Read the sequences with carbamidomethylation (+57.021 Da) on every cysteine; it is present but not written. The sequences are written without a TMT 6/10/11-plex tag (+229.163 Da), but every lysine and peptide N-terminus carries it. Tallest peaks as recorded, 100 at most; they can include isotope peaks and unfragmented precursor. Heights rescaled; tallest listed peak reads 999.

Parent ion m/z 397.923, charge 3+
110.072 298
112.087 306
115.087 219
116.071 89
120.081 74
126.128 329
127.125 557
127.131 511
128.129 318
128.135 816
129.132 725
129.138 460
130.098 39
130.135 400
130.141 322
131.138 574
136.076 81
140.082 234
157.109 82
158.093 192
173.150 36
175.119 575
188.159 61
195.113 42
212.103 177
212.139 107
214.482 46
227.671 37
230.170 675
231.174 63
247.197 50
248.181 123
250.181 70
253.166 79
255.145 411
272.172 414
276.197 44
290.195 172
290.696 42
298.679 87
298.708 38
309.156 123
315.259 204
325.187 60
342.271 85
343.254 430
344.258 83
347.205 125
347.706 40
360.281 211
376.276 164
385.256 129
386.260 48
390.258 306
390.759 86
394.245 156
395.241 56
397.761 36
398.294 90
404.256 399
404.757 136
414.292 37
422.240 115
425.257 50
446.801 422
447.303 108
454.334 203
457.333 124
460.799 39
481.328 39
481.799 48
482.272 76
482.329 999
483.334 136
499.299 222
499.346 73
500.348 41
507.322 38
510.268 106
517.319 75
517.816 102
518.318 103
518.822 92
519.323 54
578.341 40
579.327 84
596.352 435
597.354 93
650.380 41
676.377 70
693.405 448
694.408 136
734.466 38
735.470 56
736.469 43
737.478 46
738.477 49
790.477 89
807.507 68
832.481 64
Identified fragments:
175.119	y1 +R
272.172	y2 +P
385.256	y3 +I
499.299	y4 +N
596.352	y5 +P
298.679	y5++
693.405	y6 +P
347.205	y6++
425.257	y7++ +R
343.254	b1 +L
250.181	b2++ +R
298.708	b3++ +P
807.507	b5 +PN
404.256	b5++
460.799	b6++ +I
157.109	y1-H2O
158.093	y1-NH3
255.145	y2-NH3
482.272	y4-NH3
579.327	y5-NH3
676.377	y6-NH3
832.481	y7-NH3
482.329	b2-NH3
290.195	b3-NH3++
790.477	b5-NH3
315.259	a1
195.113	int(PP)
212.103	int(PN)
309.156	int(PPN)
325.187	int(PNI)
422.240	int(PPNI)
112.087	immonium R-NH3
230.170	intact tag
126.128	reporter
127.125	reporter
127.131	reporter
128.129	reporter
128.135	reporter
129.132	reporter
129.138	reporter
130.135	reporter
130.141	reporter
131.138	reporter
231.174	intact tag iso1
290.696	b3-NH3++ iso1
344.258	b1 iso1
347.706	y6++ iso1
386.260	y3 iso1
404.757	b5++ iso1
483.334	b2-NH3 iso1
597.354	y5 iso1
694.408	y6 iso1
Best hit: LRPPNIPR
P(correct): 99%
PTMs: only the fixed ones
Elemental formula: C51[13C]4H95N16[15N]O12
Matched intensity: 73%
Observed mass: 1190.747 Da
Order taken from the database: none

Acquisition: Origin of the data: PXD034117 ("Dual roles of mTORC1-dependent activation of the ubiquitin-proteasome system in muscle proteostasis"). The material is from Mus musculus. Experimental condition: material: skeletal muscle. For digestion, trypsin was used. Mass spectrometer used: Q Exactive HF.